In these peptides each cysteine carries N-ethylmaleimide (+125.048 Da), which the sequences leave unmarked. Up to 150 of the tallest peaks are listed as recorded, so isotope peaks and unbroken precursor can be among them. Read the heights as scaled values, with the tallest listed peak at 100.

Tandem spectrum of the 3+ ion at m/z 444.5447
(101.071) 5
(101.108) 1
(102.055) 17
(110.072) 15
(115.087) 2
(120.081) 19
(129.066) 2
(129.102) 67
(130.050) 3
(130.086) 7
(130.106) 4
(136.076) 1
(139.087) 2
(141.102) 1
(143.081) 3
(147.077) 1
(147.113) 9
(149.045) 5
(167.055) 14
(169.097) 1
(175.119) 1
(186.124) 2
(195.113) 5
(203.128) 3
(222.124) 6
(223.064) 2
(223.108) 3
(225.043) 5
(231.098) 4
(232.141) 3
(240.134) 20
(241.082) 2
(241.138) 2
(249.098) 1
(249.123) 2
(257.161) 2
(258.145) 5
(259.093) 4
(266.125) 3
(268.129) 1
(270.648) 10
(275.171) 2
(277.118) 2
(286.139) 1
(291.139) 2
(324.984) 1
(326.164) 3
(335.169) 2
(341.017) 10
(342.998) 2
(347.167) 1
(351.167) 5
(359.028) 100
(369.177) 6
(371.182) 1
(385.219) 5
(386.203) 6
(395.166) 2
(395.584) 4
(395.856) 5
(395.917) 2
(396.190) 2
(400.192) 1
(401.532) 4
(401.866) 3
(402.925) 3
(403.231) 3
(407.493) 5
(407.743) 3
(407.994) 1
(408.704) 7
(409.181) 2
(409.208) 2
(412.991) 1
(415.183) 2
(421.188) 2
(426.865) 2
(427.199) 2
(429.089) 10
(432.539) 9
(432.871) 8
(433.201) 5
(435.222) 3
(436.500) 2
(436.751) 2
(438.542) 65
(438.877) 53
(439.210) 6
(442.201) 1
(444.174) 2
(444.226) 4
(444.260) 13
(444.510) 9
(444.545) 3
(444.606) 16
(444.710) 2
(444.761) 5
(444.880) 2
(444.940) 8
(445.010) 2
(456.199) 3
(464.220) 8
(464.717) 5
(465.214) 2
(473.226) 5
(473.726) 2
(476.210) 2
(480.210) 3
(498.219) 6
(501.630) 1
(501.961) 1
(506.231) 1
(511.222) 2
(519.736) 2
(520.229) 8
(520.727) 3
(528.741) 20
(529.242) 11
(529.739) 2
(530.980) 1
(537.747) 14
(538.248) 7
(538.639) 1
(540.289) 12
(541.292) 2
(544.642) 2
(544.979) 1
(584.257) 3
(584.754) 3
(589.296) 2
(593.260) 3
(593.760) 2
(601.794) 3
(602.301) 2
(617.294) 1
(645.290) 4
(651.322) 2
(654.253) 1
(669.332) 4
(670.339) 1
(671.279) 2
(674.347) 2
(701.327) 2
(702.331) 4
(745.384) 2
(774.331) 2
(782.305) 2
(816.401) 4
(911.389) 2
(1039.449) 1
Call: EKEEFEHQQK, very strong
Modifications: none; Molecular formula: C57H86N16O21; Theoretical neutral mass: 1330.6153 Da; Matched intensity: 58%; Bond coverage: 9 of 9; Protein: Heat shock protein hsp-1 (hsp-1, P09446); Species: Caenorhabditis elegans; Precursor neutral mass: 1330.612 Da; Order taken from the database: none
Fragment annotation: 101.071 imm Q, 101.108 imm K, 102.055 a(1), 110.072 imm H, 120.081 imm F, 129.102 y(1)-H2O, 130.086 y(1)-NH3, 130.106 y(1)-H2O iso1, 147.113 y(1), 231.098 internal EE-CO, 240.134 b(2)-H2O, 241.082 internal EE-H2O, 241.138 b(2)-H2O iso1, 249.123 internal EF-CO, 257.161 y(2)-H2O, 258.145 b(2), 259.093 internal EE, 266.125 internal HQ, 270.648 y(4)^2+, 275.171 y(2), 277.118 internal EF, 326.164 y(5)-H2O^2+, 335.169 y(5)^2+, 369.177 b(3)-H2O, 385.219 y(3)-H2O, 386.203 y(3)-NH3, 395.166 internal EHQ, 400.192 y(6)-NH3^2+, 401.532 y(9)^3+, 401.866 y(9)^3+ iso1, 403.231 y(3), 408.704 y(6)^2+, 409.208 y(6)^2+ iso1, 438.542 precursor-H2O^3+, 438.877 precursor-H2O^3+ iso1, 439.210 precursor-H2O^3+ iso2, 444.545 precursor^3+, 456.199 b(7)-H2O^2+, 464.220 y(7)-H2O^2+, 464.717 y(7)-H2O^2+ iso1, 473.226 y(7)^2+, 473.726 y(7)^2+ iso1, 498.219 b(4)-H2O, 520.229 b(8)-H2O^2+, 520.727 b(8)-H2O^2+ iso1, 528.741 y(8)-H2O^2+, 529.242 y(8)-H2O^2+ iso1, 529.739 y(8)-H2O^2+ iso2, 537.747 y(8)^2+, 538.248 y(8)^2+ iso1, 540.289 y(4), 541.292 y(4) iso1, 584.257 b(9)-H2O^2+, 584.754 b(9)-NH3^2+, 593.260 b(9)^2+, 593.760 b(9)^2+ iso1, 601.794 y(9)^2+, 602.301 y(9)^2+ iso1, 645.290 b(5)-H2O, 651.322 y(5)-H2O, 669.332 y(5), 670.339 y(5) iso1, 774.331 b(6)-H2O, 816.401 y(6), 911.389 b(7)-H2O, 1039.449 b(8)-H2O

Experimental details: Proteolysis was carried out with trypsin. Fragmentation was carried out by HCD, with Q Exactive HF as the instrument.